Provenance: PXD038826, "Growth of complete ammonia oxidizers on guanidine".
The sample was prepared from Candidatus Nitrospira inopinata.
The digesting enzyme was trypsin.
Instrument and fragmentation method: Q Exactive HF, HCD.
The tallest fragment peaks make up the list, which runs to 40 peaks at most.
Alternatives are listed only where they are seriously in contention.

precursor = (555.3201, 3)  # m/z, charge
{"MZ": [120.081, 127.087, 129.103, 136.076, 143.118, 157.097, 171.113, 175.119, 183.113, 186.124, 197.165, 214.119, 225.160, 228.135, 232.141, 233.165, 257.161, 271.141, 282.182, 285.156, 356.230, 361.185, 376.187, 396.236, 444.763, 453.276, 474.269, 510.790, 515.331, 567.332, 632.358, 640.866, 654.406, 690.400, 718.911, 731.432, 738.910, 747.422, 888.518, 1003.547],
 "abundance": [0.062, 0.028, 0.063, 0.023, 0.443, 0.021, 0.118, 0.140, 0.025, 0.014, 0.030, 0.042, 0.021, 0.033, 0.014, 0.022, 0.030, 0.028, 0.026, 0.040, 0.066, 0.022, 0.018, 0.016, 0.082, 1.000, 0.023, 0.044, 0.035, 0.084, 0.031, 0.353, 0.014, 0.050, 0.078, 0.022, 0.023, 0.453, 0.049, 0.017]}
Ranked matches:
- GLGGVFLDPHRGAIVR: 0.99
Chemical formula: C75H122N24O19
Matched intensity: 91%
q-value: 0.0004
Source protein: Putative Blue copper protein (NITINOP_0542, A0A0S4KQS4)
Location: 105-120
Species: Candidatus Nitrospira
Peak annotations: 120.081 (Imm-F), 129.103 (internal GV-CO), 143.118 (a2), 157.097 (internal GV), 171.113 (b2), 175.119 (y1), 214.119 (internal GGV), 228.135 (b3), 257.161 (y2-NH3), 285.156 (b4), 361.185 (internal GGVF), 376.187 (internal FLD), 396.236 (y7-NH3(2+)), 444.763 (y8-NH3(2+)), 453.276 (y8(2+)), 510.790 (y9(2+)), 515.331 (y5), 567.332 (y10(2+)), 632.358 (y11-NH3(2+)), 640.866 (y11(2+)), 654.406 (y6-NH3), 690.400 (y12(2+)), 718.911 (y13(2+)), 738.910 (y14-NH3(2+)), 747.422 (y14(2+)), 888.518 (y8-NH3), 1003.547 (y9-NH3)